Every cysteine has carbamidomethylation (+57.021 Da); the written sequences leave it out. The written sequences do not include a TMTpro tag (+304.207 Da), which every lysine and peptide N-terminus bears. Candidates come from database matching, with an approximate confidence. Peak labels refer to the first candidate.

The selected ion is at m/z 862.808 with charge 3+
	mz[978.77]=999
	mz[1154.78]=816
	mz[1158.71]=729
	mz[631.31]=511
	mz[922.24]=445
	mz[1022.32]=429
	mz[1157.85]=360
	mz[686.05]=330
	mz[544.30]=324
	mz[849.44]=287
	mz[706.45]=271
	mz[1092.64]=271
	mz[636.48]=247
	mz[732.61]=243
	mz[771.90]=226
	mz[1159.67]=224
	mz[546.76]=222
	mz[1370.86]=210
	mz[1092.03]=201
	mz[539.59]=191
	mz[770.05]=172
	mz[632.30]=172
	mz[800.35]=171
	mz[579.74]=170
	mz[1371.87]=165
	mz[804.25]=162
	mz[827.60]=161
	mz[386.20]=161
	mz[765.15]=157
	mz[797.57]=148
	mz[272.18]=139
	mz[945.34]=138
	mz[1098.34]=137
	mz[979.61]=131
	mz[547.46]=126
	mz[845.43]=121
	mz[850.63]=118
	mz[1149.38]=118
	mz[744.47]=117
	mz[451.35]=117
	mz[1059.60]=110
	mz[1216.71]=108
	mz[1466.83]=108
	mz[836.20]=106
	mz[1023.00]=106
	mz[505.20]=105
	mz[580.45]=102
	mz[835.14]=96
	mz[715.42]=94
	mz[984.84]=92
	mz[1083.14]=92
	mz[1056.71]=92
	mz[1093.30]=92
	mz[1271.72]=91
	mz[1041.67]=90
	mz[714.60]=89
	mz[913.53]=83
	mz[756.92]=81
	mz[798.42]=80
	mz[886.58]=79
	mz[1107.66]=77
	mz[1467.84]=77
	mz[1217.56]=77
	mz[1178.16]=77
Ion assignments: y2 (272.18), y3 (386.20), y5 (544.30), y6 (631.31), y7 (744.47), y11++ (580.45), y12 (1216.71), b5 (849.44), b7 (1059.60), b8 (1158.71), b9 (1271.72), b10 (1370.86), b10++ (686.05), b11++ (714.60), b12++ (765.15), b14++ (886.58), b15++ (922.24), b16++ (978.77), b17++ (1022.32), b20++ (1157.85), b18-H2O++ (1056.71), b20-H2O++ (1149.38), y6 iso1 (632.30), b5 iso1 (850.63), y12 iso1 (1217.56), b10 iso1 (1371.87)
Putative IDs:
1. NTSEIPLVLVGTQDAISSANPR [99%]
Modifications: only the fixed ones
Molecular formula: C105[13C]7H189N29[15N]2O38
Theoretical neutral mass: 2585.3985 Da
Explained intensity: 52%
Backbone bonds with an ion: 13 of 21
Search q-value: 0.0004
Protein match: Arf-GAP with GTPase, ANK repeat and PH domain-containing protein 1 (AGAP1, Q9UPQ3)
Residues: 167-188
Protein's organism: Homo sapiens
Measured neutral mass: 2585.402 Da
Order not shown by the fragments: N1-I5, P6-L7, Q13-D14, S18-A19, P21-R22

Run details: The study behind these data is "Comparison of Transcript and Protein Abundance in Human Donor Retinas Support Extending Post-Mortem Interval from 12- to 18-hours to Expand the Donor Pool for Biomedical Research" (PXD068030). Species of origin: Homo sapiens. Protein cleavage by trypsin. Fragment spectra were generated by CID and measured on Orbitrap Eclipse. Low-resolution MS/MS; allow 0.5 m/z on fragment masses.